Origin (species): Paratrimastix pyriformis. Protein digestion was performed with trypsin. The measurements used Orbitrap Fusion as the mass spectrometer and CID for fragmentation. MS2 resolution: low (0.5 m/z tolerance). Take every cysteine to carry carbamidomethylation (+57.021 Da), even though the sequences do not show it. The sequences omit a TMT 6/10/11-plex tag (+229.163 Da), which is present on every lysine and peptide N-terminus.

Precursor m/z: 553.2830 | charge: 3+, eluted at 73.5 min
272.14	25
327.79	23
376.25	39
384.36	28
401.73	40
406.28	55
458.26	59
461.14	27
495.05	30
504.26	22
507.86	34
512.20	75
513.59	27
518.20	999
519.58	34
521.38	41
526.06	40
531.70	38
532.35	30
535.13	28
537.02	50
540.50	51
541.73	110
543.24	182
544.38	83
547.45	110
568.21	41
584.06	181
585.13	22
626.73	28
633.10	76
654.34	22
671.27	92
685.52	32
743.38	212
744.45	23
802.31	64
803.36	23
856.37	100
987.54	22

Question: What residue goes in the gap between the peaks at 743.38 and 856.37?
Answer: Difference 112.99, in line with leucine or isoleucine (L/I) (residue mass 113.08).

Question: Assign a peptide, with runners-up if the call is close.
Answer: ALEAEIMQHCAR
ID confidence: 0.99
Next best: none found

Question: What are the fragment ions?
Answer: {"401.73": "y6^2", "406.28": "y3", "458.26": "y7^2", "543.24": "y4", "544.38": "y4 M+1", "547.45": "precursor-H2O^3", "626.73": "b9^2", "654.34": "y5-NH3", "671.27": "y5", "743.38": "b5", "744.45": "b5 M+1", "802.31": "y6", "803.36": "y6 M+1", "856.37": "b6", "987.54": "b7"}

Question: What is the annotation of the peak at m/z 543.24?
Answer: The signal at m/z 543.24 is annotated y4: the last 4 residues (HCAR), charge 1+.

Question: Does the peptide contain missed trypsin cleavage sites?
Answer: None present.

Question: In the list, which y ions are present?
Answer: y3, y4, y5, y6 and y7.